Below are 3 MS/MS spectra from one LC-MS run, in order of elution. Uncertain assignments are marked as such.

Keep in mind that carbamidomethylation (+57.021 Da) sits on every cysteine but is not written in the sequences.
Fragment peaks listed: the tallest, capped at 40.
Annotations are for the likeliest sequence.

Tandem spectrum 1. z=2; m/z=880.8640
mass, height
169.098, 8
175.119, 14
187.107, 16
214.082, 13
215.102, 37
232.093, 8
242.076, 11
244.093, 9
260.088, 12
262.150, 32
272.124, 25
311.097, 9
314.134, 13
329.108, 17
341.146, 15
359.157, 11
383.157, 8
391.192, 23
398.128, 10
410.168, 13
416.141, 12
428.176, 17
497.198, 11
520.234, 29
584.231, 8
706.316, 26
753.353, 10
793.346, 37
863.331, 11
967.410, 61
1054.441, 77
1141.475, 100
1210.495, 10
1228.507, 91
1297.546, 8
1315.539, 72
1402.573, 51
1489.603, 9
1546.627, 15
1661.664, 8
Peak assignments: 175.12 y1 +R; 262.15 y2 +S; 391.19 y3 +Q(+0.98); 520.23 y4 +E; 706.32 y5 +W; 793.35 y6 +S; 967.41 y8 +SS; 1054.44 y9 +S; 1141.48 y10 +S; 1228.51 y11 +S; 1315.54 y12 +S; 1402.57 y13 +S; 1489.60 y14 +S; 1546.63 y15 +G; 1661.66 y16 +D; 215.10 b2 +VD; 272.12 b3 +G; 359.16 b4 +S; 1210.50 y11-H2O; 341.15 b4-H2O; 428.18 b5-H2O; 863.33 b10-H2O; 187.11 a2; 214.08 internal-GSS-H2O; 232.09 internal-GSS; 242.08 internal-DGS-H2O; 260.09 internal-DGS
Match: VDGSSSSSSSSSWEQ(+0.98)SR, probability 99%
Precursor mass error: +0.1 ppm
Explained intensity: 86%
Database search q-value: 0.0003

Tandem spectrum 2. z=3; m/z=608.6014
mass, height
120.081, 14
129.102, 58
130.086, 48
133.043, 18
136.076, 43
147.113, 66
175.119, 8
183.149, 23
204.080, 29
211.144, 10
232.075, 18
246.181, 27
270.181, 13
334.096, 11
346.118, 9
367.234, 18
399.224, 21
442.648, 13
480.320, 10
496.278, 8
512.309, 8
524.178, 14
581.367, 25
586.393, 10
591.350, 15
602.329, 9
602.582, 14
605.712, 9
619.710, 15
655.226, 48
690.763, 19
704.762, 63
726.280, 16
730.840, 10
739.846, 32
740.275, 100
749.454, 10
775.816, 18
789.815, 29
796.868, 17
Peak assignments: 147.11 y1 +K; 246.18 y2 +V; 586.39 y6; 749.45 y7 +Y; 739.85 y14++; 796.87 y15++ +N; 232.08 b2 +CA; 346.12 b3 +N; 129.10 y1-H2O; 130.09 y1-NH3; 730.84 y14-H2O++; 133.04 a1; 204.08 a2; 270.18 internal-VAV; 136.08 Y immonium
Match: CANPGEASSYYAVAVVK plus a calcium ion in place of two protons (+37.947 Da), site not determined, probability 40% / another sequence or form, probability 60%

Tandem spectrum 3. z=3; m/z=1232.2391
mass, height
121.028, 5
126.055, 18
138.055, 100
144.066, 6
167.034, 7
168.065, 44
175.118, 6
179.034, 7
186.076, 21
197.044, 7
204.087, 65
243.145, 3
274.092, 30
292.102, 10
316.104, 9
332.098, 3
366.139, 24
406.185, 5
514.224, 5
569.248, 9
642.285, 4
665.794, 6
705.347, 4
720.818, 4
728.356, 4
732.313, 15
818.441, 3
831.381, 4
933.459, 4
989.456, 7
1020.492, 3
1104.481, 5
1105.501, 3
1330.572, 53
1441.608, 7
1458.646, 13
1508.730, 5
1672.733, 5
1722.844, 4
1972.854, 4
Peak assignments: 175.12 y1 +R; 406.19 y3 +CA; 569.25 y4 +Y; 732.31 y5 +Y; 831.38 y6 +V; 989.46 y8 +SA; 1104.48 y9 +D; 1330.57 y11 +PE; 665.79 y11++; 1458.65 y12 +Q; 1672.73 y14 +N(+0.98)V; 243.15 b2 +NK; 705.35 b6; 818.44 b7 +L; 933.46 b8 +D; 1020.49 b9 +S; 1508.73 b14; 1722.84 b16 +TL; 1441.61 y12-NH3; 720.82 y12-H2O++
Match: NKFSIDLDSSSNTVTLNGQN(+0.98)VQPEDSAVYYCAR isolated at M+1, probability 55% / NKFSIDLDSSSNTVTLN(+0.98)GQNVQPEDSAVYYCAR isolated at M+1, probability 30% / another sequence or form, probability 15%

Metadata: The material is from Dicentrarchus labrax. The peptides come from proteins digested with trypsin. Instrument: Orbitrap Exploris 480.